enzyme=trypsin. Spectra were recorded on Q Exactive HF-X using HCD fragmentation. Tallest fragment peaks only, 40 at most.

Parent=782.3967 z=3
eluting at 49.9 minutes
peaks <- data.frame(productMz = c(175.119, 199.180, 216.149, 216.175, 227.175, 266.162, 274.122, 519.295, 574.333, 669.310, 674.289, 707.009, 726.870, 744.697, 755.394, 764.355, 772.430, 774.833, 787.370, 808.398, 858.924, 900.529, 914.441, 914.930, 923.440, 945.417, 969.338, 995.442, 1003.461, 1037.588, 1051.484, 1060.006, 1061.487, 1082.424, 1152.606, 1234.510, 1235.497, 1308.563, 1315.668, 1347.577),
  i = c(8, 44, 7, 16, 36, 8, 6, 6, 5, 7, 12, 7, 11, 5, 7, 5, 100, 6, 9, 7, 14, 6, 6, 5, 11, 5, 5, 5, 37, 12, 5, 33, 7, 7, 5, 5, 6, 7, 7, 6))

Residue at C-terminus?
Arginine, i.e. R.

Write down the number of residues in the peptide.
Length: 19 residues.

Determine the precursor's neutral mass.
The expression (m/z − 1.00728) × 3 evaluates to 2344.168 Da.

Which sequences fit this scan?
{"LLLC[Carbamidomethyl]ETYHYDHKPTATNLR": 0.99}

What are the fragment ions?
175.119 y1, 199.180 a2, 227.175 b2, 266.162 HK internal, 274.122 LC[Carbamidomethyl] internal, 519.295 y9 2+, 574.333 y5, 669.310 y16 3+, 707.009 y17 3+, 726.870 y12 2+, 744.697 y18 3+, 755.394 y7-NH3, 772.430 y7, 787.370 b12 2+, 808.398 y13 2+, 858.924 y14 2+, 900.529 y8, 914.441 y15-H2O 2+, 914.930 y15-NH3 2+, 923.440 y15 2+, 1003.461 y16 2+, 1037.588 y9, 1051.484 y17-NH3 2+, 1060.006 y17 2+, 1152.606 y10, 1315.668 y11